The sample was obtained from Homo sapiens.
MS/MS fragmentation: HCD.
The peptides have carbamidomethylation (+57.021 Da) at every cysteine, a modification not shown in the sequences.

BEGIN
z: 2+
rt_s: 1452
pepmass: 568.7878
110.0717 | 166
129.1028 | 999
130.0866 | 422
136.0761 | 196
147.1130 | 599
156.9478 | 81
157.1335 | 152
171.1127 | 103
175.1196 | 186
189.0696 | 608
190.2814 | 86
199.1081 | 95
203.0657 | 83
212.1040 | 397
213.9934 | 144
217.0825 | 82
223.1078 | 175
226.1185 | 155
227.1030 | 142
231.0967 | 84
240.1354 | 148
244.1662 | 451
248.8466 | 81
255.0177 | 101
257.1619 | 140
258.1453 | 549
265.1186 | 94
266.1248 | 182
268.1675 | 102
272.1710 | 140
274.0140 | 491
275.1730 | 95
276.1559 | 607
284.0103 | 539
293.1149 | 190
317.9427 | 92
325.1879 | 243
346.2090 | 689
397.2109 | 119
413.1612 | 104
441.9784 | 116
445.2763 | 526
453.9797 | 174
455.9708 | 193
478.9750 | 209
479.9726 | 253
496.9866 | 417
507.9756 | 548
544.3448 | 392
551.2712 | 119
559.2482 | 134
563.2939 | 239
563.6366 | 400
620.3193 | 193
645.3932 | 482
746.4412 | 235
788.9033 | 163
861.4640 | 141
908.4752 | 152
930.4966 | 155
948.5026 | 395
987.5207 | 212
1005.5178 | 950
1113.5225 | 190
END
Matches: {"MGSDTTVVAQK": 0.99}
Modified residues: none | Molecular formula: C46H81N13O18S | Source protein: Disintegrin and metalloproteinase domain-containing protein 2 (ADAM2, Q99965) | Organism: Homo sapiens
Ion assignments:
147.1130 y1 +K
275.1730 y2 +Q
346.2090 y3 +A
445.2763 y4 +V
544.3448 y5 +V
645.3932 y6 +T
746.4412 y7 +T
861.4640 y8 +D
948.5026 y9 +S
1005.5178 y10 +G
189.0696 b2 +MG
129.1028 y1-H2O
130.0866 y1-NH3
257.1619 y2-H2O
258.1453 y2-NH3
930.4966 y9-H2O
987.5207 y10-H2O